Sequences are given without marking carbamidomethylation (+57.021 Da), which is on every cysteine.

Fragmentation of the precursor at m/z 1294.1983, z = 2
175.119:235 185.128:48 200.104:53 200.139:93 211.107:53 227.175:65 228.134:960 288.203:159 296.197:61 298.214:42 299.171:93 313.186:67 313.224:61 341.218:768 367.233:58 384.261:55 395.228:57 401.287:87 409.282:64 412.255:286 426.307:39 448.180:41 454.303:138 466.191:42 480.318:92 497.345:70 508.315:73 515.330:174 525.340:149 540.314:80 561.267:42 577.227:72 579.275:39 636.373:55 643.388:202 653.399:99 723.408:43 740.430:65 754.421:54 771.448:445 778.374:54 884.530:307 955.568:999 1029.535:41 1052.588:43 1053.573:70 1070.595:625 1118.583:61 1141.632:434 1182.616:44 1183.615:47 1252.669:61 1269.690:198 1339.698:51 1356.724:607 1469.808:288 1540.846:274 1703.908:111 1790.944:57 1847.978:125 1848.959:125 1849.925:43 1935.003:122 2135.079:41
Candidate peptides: {"LNILAQSGSYALSQAN[Deamidated]AIQQNILR": 0.99}
Theoretical neutral mass: 2586.3766 Da
Error: +2.1 ppm
Bonds covered: 22 of 23
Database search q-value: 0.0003
From protein: Flagellin (flaA_1, A0AAI8MLL7)
Protein positions: 481-504
Stretches of unproven order: L1-N2
Peak assignments: {"y1": 175.119, "int. LA": 185.128, "int. AQ": 200.104, "a2": 200.139, "b2-NH3": 211.107, "int. IL": 227.175, "b2": 228.134, "y2": 288.203, "int. ILA": 298.214, "int. LAQ": 313.186, "a3": 313.224, "b3": 341.218, "y3-NH3": 384.261, "y3": 401.287, "int. NILA": 412.255, "a4": 426.307, "b4": 454.303, "a5": 497.345, "b5-NH3": 508.315, "y4": 515.330, "b5": 525.340, "b6-NH3": 636.373, "y5": 643.388, "b6": 653.399, "b7-NH3": 723.408, "b7": 740.430, "y6-NH3": 754.421, "y6": 771.448, "y7": 884.530, "y8": 955.568, "b10-H2O": 1029.535, "y9-NH3": 1053.573, "y9": 1070.595, "b11": 1118.583, "y10": 1141.632, "y11-NH3": 1252.669, "y11": 1269.690, "y12-NH3": 1339.698, "y12": 1356.724, "y13": 1469.808, "y14": 1540.846, "y15": 1703.908, "y16": 1790.944, "y18": 1935.003}

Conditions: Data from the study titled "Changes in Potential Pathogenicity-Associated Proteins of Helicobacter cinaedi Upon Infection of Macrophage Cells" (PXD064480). Sample source (organism): Helicobacter cinaedi CCUG 18818 = ATCC BAA-847. Digestion was done with trypsin. Note that the instrument was Q Exactive HF.